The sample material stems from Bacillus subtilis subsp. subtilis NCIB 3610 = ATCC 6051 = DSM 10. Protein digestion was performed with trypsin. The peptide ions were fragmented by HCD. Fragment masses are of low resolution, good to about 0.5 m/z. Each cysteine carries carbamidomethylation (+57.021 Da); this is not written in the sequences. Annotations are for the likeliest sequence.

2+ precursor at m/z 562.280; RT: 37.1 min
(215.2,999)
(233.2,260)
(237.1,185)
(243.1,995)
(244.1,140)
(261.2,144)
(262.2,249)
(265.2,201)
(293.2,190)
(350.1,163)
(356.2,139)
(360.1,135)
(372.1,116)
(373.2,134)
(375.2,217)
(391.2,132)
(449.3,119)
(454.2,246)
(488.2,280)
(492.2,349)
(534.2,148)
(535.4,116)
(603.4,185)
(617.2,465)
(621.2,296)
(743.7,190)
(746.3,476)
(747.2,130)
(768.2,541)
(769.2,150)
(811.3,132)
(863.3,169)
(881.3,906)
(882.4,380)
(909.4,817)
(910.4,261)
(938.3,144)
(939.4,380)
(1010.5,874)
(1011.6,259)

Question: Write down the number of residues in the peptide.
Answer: Residue count: 9.

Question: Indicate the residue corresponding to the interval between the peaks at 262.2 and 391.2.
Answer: The spacing of 129.0 matches glutamate (E), whose residue mass is 129.0.

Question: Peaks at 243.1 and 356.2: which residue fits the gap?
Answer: A gap of 113.1 fits leucine or isoleucine (L/I), residue mass 113.1.

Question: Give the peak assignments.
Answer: a2 215.2 | b2 243.1 | y7 881.3 | y8 1010.5 | y6 768.2 | y7 M+1 882.4 | y4 492.2 | y5 621.2 | y8 M+1 1011.6 | y2 262.2 | y7-H2O 863.3 | y6 M+1 769.2 | b3 356.2 | y3-H2O 373.2 | y3 391.2

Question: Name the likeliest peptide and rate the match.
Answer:
#1 IELFETEDK (high, 99%)

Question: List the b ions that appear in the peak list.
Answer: b2 and b3.

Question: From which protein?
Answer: Uncharacterized protein YxnB (yxnB, O34704), residues 89 to 97.

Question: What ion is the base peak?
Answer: m/z 215.2, ion a2, the first 2 residues (IE), charge 1+, minus CO.

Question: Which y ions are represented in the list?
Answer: y2, y3, y4, y5, y6, y7 and y8.